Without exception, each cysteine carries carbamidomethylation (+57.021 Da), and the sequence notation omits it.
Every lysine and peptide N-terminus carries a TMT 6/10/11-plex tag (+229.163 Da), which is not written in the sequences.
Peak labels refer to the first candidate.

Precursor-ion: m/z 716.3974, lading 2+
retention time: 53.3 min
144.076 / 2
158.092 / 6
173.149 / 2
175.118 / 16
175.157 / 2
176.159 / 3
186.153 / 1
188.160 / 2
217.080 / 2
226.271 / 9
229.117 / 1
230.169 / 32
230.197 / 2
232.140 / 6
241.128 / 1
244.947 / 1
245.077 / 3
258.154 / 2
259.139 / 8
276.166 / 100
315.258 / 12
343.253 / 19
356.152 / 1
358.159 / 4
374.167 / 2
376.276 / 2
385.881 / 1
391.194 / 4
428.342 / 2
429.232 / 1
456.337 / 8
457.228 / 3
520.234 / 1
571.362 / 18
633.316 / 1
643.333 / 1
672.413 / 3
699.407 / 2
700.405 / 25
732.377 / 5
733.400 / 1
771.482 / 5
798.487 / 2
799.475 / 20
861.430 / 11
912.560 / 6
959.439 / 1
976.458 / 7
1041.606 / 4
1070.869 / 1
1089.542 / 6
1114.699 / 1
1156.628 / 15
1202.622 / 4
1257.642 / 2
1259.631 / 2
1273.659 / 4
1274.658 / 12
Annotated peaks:
158.092: y1-17
175.118: y1
217.080: DT internal
229.117: ID internal
230.169: whole tag
245.077: DE internal
258.154: y2-18
259.139: y2-17
276.166: y2
315.258: a1
343.253: b1
358.159: IDE internal
374.167: y3-17
391.194: y3
428.342: a2
456.337: b2
457.228: IDEV internal
520.234: y4
571.362: b3
633.316: y5
672.413: a4
700.405: b4
771.482: a5
799.475: b5
861.430: y7
912.560: b6
959.439: y8-17
976.458: y8
1041.606: b7
1089.542: y9
1156.628: b8
Best candidate: LIDEVIEDTR [very high]
PTMs: only the fixed ones; Molecular formula: C59[13C]4H107N14[15N]O22; Calculated monoisotopic mass: 1430.7820 Da; Precursor error: -1.2 ppm; Bonds covered: 9 of 9; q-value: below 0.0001; Source protein: Myoferlin (MYOF, Q9NZM1); Protein's organism: Homo sapiens; Measured neutral mass: 1430.780 Da

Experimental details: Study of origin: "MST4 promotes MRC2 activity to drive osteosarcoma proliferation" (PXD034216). This one is from Homo sapiens. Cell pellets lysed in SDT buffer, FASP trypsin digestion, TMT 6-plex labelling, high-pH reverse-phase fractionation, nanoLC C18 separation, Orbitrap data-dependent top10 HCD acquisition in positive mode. Sample details: strain: SaOS-2; material: osteosarcoma cells; tmt mix: MST4 overexpression and empty vector control, three replicates each. The proteins were cleaved with trypsin. Precursors were fragmented using HCD; instrument: Orbitrap Fusion.